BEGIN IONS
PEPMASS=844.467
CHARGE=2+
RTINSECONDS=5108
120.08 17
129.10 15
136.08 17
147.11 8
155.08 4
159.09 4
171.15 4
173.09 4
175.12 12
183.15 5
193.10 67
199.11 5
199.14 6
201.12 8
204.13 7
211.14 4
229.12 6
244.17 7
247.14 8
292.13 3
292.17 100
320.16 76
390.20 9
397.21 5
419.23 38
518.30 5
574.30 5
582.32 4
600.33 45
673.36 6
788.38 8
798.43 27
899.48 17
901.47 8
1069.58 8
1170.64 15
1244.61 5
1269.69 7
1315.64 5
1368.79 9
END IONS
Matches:
  (cam)-YVVVTGITPTPLGEGK | fair, 70%
Interpreted peaks: a2+ 292.17, b2+ 320.16, a1+ 193.10, y6+ 600.33, b3+ 419.23, y8+ 798.43, immonium Y 136.08, y9+ 899.48, y1-H2O+ 129.10, y12+ 1170.64, y4+ 390.20, internal-VT 201.12, y11+ 1069.58, y1+ 147.11, y13+ 1269.69, y2+ 204.13, internal-VV 199.14, internal-TPTP 397.21, internal-TP 199.11, internal-PL-CO 183.15, b4+ 518.30, internal-PL 211.14, internal-VV-CO 171.15, y6-H2O+ 582.32

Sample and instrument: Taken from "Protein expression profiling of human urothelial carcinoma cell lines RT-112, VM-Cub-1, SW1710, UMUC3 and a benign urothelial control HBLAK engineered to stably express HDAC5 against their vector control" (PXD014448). The sample originates from Homo sapiens. The study examines how stable lentiviral overexpression of HDAC5 changes the proteome of four urothelial carcinoma cell lines (RT112, VM-Cub-1, SW1710, UM-UC-3), each compared with its vector-only control. A benign immortalized urothelial cell line (HBLAK) with vector only was included as a non-cancerous reference. The sample: strain: UM-UC-3; material: cultured cells; genotype: empty vector control; health: urothelial carcinoma; medium: DMEM GlutaMAX with 10% fetal calf serum. Proteolysis: trypsin. Precursors were fragmented using HCD; instrument: Q Exactive.